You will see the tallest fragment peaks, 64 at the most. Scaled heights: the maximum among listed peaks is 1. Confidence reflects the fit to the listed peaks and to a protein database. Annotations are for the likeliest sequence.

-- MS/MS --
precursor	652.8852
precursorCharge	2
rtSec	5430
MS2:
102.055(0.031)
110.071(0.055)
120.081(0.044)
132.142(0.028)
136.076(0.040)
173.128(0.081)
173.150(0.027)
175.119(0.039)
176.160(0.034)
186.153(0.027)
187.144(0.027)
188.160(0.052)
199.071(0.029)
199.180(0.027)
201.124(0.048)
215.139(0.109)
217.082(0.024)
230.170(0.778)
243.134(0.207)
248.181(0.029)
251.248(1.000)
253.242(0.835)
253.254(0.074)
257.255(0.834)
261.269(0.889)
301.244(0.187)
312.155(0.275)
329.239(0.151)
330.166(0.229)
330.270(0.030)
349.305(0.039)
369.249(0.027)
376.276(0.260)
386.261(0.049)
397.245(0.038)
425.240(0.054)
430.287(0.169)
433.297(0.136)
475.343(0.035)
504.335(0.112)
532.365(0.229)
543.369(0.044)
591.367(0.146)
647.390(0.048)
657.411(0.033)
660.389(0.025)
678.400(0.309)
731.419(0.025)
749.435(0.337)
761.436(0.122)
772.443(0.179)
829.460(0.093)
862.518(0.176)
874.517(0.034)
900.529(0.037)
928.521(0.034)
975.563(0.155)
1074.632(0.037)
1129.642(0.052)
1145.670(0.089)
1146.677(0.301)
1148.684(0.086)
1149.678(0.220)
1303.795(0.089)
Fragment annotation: y1+ +K[TMT6plex] 376.276, y2+ +G 433.297, y3+ +A 504.335, y4+ +S 591.367, y5+ +S 678.400, y6+ +A 749.435, y7+ +I 862.518, b2+ +LE 243.134, b3+ +S 330.166, y5-H2O+ 660.389, y6-H2O+ 731.419, b3-H2O+ 312.155, b4-H2O+ 425.240, a2+ 215.139, imm(E) 102.055, whole tag 230.170
Peptide: LESIIASSAGK[TMT6plex] - firm, 99%
Modified residues: a TMT 6/10/11-plex tag on K11; Molecular formula: C54[13C]4H102N13[15N]O19; Theoretical neutral mass: 1303.7550 Da; Intensity explained: 32%; Cleavages seen: 9 of 10; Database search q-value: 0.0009; Neutral mass: 1303.756 Da

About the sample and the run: The analysed material came from Mytilus galloprovincialis. Sample conditions: run type: fraction series; material: gills; mixed conditions: control, solvent control (acetone) and TDCPP 10 µg/L at 7 and 28 days; extract: high pH reversed-phase peptide fraction; fraction: fraction 4. Peptides were generated by digestion with trypsin. Acquisition was done on LTQ Orbitrap Elite.